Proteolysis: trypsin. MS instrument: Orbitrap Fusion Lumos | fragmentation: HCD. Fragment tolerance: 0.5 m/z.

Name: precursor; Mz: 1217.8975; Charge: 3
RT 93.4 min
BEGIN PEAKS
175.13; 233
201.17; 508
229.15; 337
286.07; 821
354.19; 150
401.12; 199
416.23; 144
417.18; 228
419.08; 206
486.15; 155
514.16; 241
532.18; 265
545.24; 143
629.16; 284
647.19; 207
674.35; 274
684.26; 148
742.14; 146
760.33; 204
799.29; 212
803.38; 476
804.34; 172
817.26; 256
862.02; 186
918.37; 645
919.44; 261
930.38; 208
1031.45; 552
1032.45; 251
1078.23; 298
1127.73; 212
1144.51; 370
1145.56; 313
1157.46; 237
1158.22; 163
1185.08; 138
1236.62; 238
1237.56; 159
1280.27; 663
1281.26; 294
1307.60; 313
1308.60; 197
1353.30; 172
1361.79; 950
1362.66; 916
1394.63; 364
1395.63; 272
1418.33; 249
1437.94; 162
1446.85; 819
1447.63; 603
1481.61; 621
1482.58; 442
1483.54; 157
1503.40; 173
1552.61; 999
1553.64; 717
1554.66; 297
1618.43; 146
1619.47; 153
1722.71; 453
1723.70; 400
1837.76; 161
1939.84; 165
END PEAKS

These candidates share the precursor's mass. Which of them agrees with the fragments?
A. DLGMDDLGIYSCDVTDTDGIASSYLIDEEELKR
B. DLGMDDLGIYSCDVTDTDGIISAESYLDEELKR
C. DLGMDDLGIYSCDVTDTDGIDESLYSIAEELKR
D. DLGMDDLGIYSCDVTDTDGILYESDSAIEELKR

DLGMDDLGIYSCDVTDTDGIASSYLIDEEELKR, listed as A. Matching the b and y ions to the spectrum gives 33 for A, 28 for B, 29 for C and 27 for D.

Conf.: near certain
Assignments:
  1552.61 y13+
  1361.79 y24++
  286.07 b3+
  1446.85 y26++
  1553.64 y13+ 13C
  1280.27 y23++
  918.37 y7+
  1481.61 y12+
  1031.45 y8+
  201.17 a2+
  803.38 y6+
  1722.71 y15+
  1482.58 y12+ 13C
  1723.70 y15+ 13C
  1144.51 y9+
  1394.63 y11+
  229.15 b2+
  1145.56 y9+ 13C
  1307.60 y10+
  1078.23 y19++
  629.16 b6-H2O+
  674.35 y5+
  1395.63 y11+ 13C
  532.18 b5+
  817.26 b8+
  1032.45 y8+ 13C
  1418.33 y25++
  514.16 b5-H2O+
  1236.62 y22++
  175.13 y1+
  417.18 b4+
  799.29 b8-H2O+
  1127.73 y20++
  930.38 b9+
  647.19 b6+
  760.33 b7+
  1308.60 y10+ 13C
  862.02 y15++
  1503.40 y27++
  804.34 y6+ 13C
  1837.76 y16+
  1618.43 y29++ or b30++
  742.14 b7-H2O+
  416.23 y3+
  545.24 y4+
  1185.08 y21++